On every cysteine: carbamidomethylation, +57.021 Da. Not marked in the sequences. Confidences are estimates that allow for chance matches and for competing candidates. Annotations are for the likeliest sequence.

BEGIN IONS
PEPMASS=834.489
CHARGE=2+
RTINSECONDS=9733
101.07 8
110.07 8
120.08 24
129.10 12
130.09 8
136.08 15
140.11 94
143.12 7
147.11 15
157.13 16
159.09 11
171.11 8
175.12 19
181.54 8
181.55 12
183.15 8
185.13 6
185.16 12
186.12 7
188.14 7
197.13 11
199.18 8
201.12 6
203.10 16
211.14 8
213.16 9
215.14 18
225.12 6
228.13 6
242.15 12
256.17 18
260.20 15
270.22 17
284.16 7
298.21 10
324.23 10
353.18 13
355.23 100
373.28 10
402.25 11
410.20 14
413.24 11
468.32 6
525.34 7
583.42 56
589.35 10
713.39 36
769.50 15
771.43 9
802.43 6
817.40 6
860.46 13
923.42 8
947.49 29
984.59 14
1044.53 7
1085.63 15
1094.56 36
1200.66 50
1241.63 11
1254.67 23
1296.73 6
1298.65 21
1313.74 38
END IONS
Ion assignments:
mz,ion
147.11,y1 +K
260.20,y2 +L
373.28,y3 +L
583.42,y5 +PL
769.50,y6 +W
984.59,y8 +SQ
1085.63,y9 +T
1200.66,y10 +D
1313.74,y11 +L
171.11,b2 +VA
355.23,b3 +K(prop)
468.32,b4 +L
129.10,y1-18
130.09,y1-17
1296.73,y11-17
143.12,a2
324.23,internal PLL
413.24,internal K(prop)LD
101.07,imm. Q
159.09,imm. W
Assignment: VAK(prop)LDTSQWPLLLK
How sure: probable
Formula: C79H130N18O21
Calculated mass: 1666.9658 Da
Matched intensity: 39%
Stretches of unproven order: V1-A2, S7-Q8, P10-L11

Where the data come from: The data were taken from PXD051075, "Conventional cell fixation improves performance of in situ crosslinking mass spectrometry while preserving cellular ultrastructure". Species listed for the study: Escherichia coli and Homo sapiens. Sample details: strain: A549; material: cells; treatment: 4% formaldehyde fixation; dose: 1 mM labeling reagent; time: 30 min labeling; medium: Ham's F-12K with 10% FBS. The protein sample was treated with trypsin for digestion. These are HCD spectra acquired on Orbitrap Eclipse.